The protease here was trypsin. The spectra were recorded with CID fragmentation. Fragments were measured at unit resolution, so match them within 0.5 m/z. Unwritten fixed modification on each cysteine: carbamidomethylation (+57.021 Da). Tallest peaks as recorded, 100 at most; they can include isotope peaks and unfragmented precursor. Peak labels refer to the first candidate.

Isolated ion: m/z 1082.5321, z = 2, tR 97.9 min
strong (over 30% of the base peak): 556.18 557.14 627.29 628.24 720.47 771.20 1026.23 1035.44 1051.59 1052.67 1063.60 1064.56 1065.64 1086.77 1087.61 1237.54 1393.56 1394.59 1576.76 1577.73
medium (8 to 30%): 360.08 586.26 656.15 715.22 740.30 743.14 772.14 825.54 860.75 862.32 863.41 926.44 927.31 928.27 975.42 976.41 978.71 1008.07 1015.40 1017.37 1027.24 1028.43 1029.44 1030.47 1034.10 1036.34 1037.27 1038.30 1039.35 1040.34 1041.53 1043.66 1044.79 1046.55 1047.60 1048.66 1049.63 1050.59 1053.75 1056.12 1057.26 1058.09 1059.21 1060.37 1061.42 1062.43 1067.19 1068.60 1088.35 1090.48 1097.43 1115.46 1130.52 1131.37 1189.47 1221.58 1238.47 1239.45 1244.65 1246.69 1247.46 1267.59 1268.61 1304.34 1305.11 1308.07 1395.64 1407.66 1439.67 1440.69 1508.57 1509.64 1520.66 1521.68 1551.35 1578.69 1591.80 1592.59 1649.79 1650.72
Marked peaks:
y4 360.08
y6 586.26
y7 715.22
y8 862.32
y9 975.42
y10 1090.48
y11 1237.54
y13 1393.56
y14 1508.57
y20^2+ 1026.23
b7 656.15
b8 771.20
b10 927.31
b12 1189.47
a8 743.14
b8 M+1 772.14
y8 M+1 863.41
b10 M+1 928.27
y9 M+1 976.41
y11 M+1 1238.47
y13 M+1 1394.59
y14 M+1 1509.64
Possible sequences:
1) IPESGGDN[Deamidated]GVFDIFELIGGAR: 0.98
Mods: deamidation on N8 | Molecular formula: C96H146N24O33 | Monoisotopic mass: 2163.0484 Da | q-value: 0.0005 | Observed mass: 2163.050 Da | Residues whose order the peaks leave open: P2-D7, G9-V10, G18-R21